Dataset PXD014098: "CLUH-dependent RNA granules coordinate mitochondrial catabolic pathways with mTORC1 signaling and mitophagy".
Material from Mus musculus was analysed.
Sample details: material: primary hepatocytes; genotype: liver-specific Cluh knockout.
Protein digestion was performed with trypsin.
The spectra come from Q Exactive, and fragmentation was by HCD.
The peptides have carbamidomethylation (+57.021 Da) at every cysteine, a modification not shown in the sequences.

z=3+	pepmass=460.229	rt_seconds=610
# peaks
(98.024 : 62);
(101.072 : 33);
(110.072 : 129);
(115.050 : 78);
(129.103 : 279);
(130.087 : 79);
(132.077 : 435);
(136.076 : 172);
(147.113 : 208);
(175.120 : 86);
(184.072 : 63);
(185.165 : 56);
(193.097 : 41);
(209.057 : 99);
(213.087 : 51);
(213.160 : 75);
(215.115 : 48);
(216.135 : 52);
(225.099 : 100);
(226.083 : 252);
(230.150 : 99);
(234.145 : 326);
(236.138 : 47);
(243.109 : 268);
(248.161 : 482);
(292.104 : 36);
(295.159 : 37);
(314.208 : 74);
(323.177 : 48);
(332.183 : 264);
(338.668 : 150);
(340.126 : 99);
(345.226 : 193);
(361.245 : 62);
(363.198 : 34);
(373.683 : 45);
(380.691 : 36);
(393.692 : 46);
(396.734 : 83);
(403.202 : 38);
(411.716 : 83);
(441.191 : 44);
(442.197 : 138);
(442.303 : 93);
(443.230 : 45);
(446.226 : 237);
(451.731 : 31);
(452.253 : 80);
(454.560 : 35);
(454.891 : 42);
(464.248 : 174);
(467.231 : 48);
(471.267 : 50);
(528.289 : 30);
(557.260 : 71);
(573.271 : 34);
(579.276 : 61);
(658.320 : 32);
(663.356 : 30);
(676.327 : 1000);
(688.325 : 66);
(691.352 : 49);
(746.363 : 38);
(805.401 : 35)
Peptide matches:
1. RKADGYNQPDSK (99%)
Mods: none; Molecular formula: C57H91N19O21; Calculated mass: 1377.6637 Da; Explained intensity: 25%; Backbone bonds with an ion: 7 of 11; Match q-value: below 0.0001; Source protein: Heterogeneous nuclear ribonucleoprotein Q (Hnrnpr, Q8VHM5); Order not fixed by the main ion series: R1-D4, P9-D10
Matched peaks: 101.072 imm Q, 129.103 y1-H2O, 130.087 y1-NH3, 136.076 imm Y, 147.113 y1, 216.135 y2-H2O, 234.145 y2, 236.138 b4(2+), 403.202 b7(2+), 446.226 y4, 467.231 b8(2+), 471.267 b4, 528.289 b5, 557.260 y5-NH3, 573.271 b10(2+), 663.356 a6, 688.325 y6, 691.352 b6, 805.401 b7